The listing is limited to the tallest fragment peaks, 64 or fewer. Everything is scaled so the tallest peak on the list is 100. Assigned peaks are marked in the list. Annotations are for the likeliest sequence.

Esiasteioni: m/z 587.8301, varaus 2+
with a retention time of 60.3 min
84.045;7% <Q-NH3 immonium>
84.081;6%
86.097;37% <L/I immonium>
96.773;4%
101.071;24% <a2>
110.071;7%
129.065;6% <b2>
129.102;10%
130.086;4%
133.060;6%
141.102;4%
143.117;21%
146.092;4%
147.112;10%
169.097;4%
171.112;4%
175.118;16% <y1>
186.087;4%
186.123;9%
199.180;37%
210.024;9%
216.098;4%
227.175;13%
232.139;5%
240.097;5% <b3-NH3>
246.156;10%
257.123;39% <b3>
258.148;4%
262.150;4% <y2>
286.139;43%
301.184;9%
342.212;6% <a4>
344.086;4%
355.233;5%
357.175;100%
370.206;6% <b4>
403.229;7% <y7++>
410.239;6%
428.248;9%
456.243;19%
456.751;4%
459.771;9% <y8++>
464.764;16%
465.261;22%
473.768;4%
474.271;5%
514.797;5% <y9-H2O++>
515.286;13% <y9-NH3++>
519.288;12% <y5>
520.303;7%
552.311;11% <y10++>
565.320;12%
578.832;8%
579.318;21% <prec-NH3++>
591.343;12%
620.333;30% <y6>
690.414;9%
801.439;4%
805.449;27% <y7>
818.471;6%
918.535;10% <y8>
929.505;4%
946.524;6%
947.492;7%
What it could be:
1. AGQIK(cam)TGSLSR (90%)
Modified residues: carbamidomethylation on K5 | Calculated mass: 1173.6466 Da | Precursor mass error: -0.8 ppm | Matched intensity: 37% | Cleavages seen: 8 of 10 | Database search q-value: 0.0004

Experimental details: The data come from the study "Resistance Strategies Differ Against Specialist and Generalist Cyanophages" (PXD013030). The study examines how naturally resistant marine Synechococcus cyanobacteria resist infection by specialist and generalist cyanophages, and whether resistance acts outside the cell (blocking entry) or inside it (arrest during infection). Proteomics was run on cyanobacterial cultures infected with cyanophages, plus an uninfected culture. Recorded for this sample: organism: Synechococcus; treatment: cyanophage infection. Proteins were digested with trypsin. These are HCD spectra acquired on Q Exactive.